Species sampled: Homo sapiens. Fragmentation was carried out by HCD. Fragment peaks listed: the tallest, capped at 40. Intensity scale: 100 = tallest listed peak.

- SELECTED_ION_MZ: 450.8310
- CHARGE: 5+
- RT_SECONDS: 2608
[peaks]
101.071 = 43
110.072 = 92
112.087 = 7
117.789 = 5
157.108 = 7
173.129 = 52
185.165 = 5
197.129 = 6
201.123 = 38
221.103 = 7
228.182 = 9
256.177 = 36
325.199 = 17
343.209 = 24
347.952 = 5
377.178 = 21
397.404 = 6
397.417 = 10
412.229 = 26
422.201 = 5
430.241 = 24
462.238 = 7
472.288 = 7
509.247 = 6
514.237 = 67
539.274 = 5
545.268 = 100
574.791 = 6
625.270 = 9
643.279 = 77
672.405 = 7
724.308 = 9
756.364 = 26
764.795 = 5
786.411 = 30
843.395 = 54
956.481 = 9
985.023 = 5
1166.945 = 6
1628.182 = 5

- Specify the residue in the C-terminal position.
  Serine, symbol S.

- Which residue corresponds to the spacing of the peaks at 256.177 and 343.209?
  The interval measures 87.032 and matches serine (S), residue mass 87.032.

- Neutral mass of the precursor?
  Applying (m/z − 1.00728) × 5 yields 2249.119 Da.

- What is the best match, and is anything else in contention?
  RVSSDLQHATAQLSLEHRDS
Assignment confidence: 99%

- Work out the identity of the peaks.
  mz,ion
377.178,y3
514.237,y4
643.279,y5
756.364,y6
843.395,y7
422.201,y7 2+
956.481,y8
256.177,b2
343.209,b3
430.241,b4
545.268,b5
786.411,b7
462.238,b8 2+
625.270,y5-H2O
325.199,b3-H2O
412.229,b4-H2O
539.274,b10-H2O 2+
574.791,b11-H2O 2+
228.182,a2
173.129,internal LS-CO
201.123,internal LS
101.071,immonium Q
110.072,immonium H
112.087,immonium R-NH3

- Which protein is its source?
  ETS domain-containing transcription factor ERF (ERF, P50548), residues 529 to 548.

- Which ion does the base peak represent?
  Identity of m/z 545.268: b5 - the first 5 residues (RVSSD), charge 1+.

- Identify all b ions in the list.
  b2, b3, b4, b5, b7 and b8.